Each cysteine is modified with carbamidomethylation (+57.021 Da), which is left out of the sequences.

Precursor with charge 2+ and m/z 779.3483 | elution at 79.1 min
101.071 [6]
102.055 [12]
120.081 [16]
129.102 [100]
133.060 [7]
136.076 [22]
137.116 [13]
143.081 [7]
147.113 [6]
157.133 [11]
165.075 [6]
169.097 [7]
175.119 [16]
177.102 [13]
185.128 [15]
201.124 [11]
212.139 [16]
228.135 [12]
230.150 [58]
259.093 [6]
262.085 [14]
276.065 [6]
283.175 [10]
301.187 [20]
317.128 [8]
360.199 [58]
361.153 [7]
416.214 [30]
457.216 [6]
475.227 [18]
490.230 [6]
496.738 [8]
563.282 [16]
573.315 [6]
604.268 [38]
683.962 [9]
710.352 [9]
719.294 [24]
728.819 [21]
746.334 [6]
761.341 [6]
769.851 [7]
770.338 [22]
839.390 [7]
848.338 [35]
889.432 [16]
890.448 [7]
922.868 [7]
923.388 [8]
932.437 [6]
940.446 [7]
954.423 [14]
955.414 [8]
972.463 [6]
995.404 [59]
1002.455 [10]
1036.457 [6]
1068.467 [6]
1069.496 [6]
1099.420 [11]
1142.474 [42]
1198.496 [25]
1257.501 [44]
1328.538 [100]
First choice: TKADFFEDEN(deam)GQR - almost certain, 99%
PTMs: deamidation on N10
Elemental formula: C66H96N18O26
Error: +5.0 ppm
Explained intensity: 63%
Bond coverage: 11 of 12
Protein match: Fatty acid CoA ligase Acsl3 (ACSL3, O95573)
Residues: 546-558
Protein's organism: Homo sapiens
Order taken from the database: G11-Q12
Matched peaks:
101.071 [6] "imm. Q"
102.055 [12] "imm. E"
120.081 [16] "imm. F"
129.102 [100] "?"
133.060 [7] "?"
136.076 [22] "?"
137.116 [13] "?"
143.081 [7] "?"
147.113 [6] "?"
157.133 [11] "?"
165.075 [6] "?"
169.097 [7] "?"
175.119 [16] "y(1)"
177.102 [13] "?"
185.128 [15] "?"
201.124 [11] "?"
212.139 [16] "b(2)-H2O"
228.135 [12] "?"
230.150 [58] "b(2)"
259.093 [6] "?"
262.085 [14] "?"
276.065 [6] "?"
283.175 [10] "b(3)-H2O"
301.187 [20] "b(3)"
317.128 [8] "?"
360.199 [58] "y(3)"
361.153 [7] "?"
416.214 [30] "b(4)"
457.216 [6] "y(4)-H2O"
475.227 [18] "y(4)"
490.230 [6] "?"
496.738 [8] "?"
563.282 [16] "b(5)"
573.315 [6] "?"
604.268 [38] "y(5)"
683.962 [9] "?"
710.352 [9] "b(6)"
719.294 [24] "y(6)"
728.819 [21] "y(12)^2+"
746.334 [6] "?"
761.341 [6] "?"
769.851 [7] "?"
770.338 [22] "precursor-H2O^2+"
839.390 [7] "b(7)"
848.338 [35] "y(7)"
889.432 [16] "?"
890.448 [7] "?"
922.868 [7] "?"
923.388 [8] "?"
932.437 [6] "?"
940.446 [7] "?"
954.423 [14] "b(8)"
955.414 [8] "?"
972.463 [6] "?"
995.404 [59] "y(8)"
1002.455 [10] "?"
1036.457 [6] "?"
1068.467 [6] "?"
1069.496 [6] "?"
1099.420 [11] "?"
1142.474 [42] "y(9)"
1198.496 [25] "b(10)"
1257.501 [44] "y(10)"
1328.538 [100] "y(11)"

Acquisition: Species sampled: Homo sapiens. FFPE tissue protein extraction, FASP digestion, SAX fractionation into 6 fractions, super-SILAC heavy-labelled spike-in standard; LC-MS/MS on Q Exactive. Cleaved with trypsin. Fragmentation | HCD.